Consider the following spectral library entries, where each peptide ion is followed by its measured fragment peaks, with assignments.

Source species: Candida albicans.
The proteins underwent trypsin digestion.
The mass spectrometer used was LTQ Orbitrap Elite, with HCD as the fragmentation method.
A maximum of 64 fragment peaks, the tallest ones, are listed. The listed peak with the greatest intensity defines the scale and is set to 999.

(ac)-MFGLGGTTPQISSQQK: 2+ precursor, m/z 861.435
```text
101.072, 153 immonium Q
102.056, 65
110.072, 121
120.082, 999 immonium F
129.103, 247 y1-18
130.087, 104 y1-17
136.077, 180
147.114, 172 y1
159.092, 64
171.114, 70 internal GL
174.060, 73 b1
175.121, 140
185.094, 89
185.129, 75
197.130, 88
200.140, 60
201.125, 205 internal IS
205.099, 268 internal FG
215.140, 114
226.120, 167 internal PQ
228.136, 83 internal GLG
229.120, 209
242.152, 230 internal QI
243.133, 67
258.147, 94 y2-17
259.112, 65
263.142, 74
275.173, 64 y2
284.198, 130
298.178, 74
321.129, 479 b2
334.141, 62
339.205, 92 internal PQI
378.151, 928 b3
380.149, 75
386.208, 60 y3-17
387.204, 65
470.265, 102
490.265, 124 y4
491.231, 123 b4
501.310, 81
548.258, 75 b5
577.299, 282 y5
615.355, 99
616.357, 107
690.385, 108 y6
863.480, 415
914.489, 200
915.495, 555 y8
1016.543, 116 y9
1029.527, 110
1062.507, 109
1117.600, 65 y10
1137.552, 59
1142.604, 146
1143.589, 123
1144.613, 111
1156.569, 77
1174.609, 104 y11
1213.629, 62 y12-18
1214.625, 63 y12-18 isotope
1231.638, 230 y12
1255.687, 82
1256.670, 60
```
P(correct): 99%

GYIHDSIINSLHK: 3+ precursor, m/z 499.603
```text
101.072, 32
103.055, 42
110.072, 604 immonium H
120.082, 999
129.103, 237 y1-18
130.087, 99 y1-17
136.077, 417 immonium Y
147.114, 176 y1
156.078, 79
159.077, 32
159.114, 34
165.103, 211
166.062, 49
173.129, 47
175.120, 86
183.150, 72
193.098, 179 a2
197.129, 32
199.182, 35
201.125, 37
211.145, 44
221.093, 39 b2
223.109, 60
227.177, 34
234.146, 102
244.167, 64
249.162, 33
251.105, 34
251.151, 104
253.094, 121
259.110, 71
266.163, 110 y2-18
276.136, 134
284.173, 213 y2
327.668, 35
330.167, 41
338.182, 34 internal SLH
340.126, 44 internal HDS
366.179, 51 internal IHD
379.698, 101
397.209, 76
397.258, 32 y3
418.714, 37
435.201, 49
444.740, 38
452.228, 69 internal NSLH
453.214, 66 internal IHDS
471.238, 51 b4
484.292, 75 y4
501.314, 42
512.240, 43
581.312, 67 y5-17
586.263, 68 b5
598.335, 201 y5
613.287, 88
655.286, 75 b6-18
673.298, 167 b6
711.422, 74 y6
726.371, 196
744.462, 36
758.386, 50 a7
768.372, 103 b7-18
786.380, 105 b7
837.406, 86
```
P(correct): 99%